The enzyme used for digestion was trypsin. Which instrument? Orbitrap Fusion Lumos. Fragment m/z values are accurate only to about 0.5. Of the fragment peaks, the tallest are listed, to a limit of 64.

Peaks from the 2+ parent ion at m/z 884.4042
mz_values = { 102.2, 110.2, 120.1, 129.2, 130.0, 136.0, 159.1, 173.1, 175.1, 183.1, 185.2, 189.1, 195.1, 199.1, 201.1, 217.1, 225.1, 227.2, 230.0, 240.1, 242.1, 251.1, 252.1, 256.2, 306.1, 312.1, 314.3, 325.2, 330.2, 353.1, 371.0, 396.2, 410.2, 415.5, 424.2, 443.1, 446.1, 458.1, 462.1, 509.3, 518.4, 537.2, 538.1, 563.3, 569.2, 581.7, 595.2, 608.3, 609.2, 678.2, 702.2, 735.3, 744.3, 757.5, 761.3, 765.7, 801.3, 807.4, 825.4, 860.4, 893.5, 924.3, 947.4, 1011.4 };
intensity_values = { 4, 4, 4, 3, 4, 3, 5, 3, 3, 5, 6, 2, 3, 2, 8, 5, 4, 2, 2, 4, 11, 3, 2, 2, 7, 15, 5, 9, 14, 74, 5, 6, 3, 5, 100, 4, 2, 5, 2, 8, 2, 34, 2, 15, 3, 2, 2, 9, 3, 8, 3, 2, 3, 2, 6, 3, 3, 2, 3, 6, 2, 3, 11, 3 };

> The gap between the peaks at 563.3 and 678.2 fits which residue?
The spacing of 114.9 matches aspartate (D), whose residue mass is 115.0.

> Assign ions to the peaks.
159.1 imm(W), 173.1 a2, 175.1 y1, 183.1 b2-H2O, 201.1 b2, 306.1 y2, 312.1 b3-H2O, 330.2 b3, 443.1 b4, 563.3 y4, 678.2 y5, 757.5 b6, 825.4 y6, 924.3 y7, 1011.4 y8

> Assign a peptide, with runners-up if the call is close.
ISELQWSVM[+15.9949]DQEMR (0.99)

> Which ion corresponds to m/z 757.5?
m/z 757.5 is labelled b6, which refers to the first 6 residues (ISELQW), charge 1+.

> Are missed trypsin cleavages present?
The peptide contains none.

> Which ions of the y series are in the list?
y1, y2, y4, y5, y6, y7 and y8.